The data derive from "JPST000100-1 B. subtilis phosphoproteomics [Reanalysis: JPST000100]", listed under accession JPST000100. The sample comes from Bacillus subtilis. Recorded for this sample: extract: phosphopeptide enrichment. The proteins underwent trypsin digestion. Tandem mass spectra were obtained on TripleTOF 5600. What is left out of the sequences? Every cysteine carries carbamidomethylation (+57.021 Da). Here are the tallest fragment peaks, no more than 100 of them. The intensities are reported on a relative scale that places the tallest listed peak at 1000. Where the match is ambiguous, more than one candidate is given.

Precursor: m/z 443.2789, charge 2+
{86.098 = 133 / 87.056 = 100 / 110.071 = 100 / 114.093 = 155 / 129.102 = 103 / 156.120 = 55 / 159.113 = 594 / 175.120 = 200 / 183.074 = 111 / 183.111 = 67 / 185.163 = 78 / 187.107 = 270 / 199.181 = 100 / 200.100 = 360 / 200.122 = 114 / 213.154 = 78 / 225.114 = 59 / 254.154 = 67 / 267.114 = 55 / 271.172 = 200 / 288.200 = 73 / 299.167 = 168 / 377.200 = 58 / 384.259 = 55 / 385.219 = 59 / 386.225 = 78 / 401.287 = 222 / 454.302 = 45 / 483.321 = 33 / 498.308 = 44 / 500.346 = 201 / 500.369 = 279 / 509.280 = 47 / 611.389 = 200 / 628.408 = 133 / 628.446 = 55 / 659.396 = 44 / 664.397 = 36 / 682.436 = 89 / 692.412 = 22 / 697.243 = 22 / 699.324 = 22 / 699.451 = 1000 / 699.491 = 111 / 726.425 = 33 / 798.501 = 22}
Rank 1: SVAQVILR
Confidence in the match: 99%
Theoretical neutral mass: 884.5444 Da
Explained intensity: 56%
Bond coverage: 6 of 7
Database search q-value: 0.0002
Observed mass: 884.543 Da
Peaks accounted for: 699.451 -> y6; 159.113 -> a2; 187.107 -> b2; 401.287 -> y3; 500.346 -> y4; 175.120 -> y1; 271.172 -> y2-NH3; 611.389 -> y5-NH3; 86.098 -> immonium L/I; 628.408 -> y5; 682.436 -> y6-NH3; 288.200 -> y2; 384.259 -> y3-NH3; 454.302 -> int(QVIL); 483.321 -> y4-NH3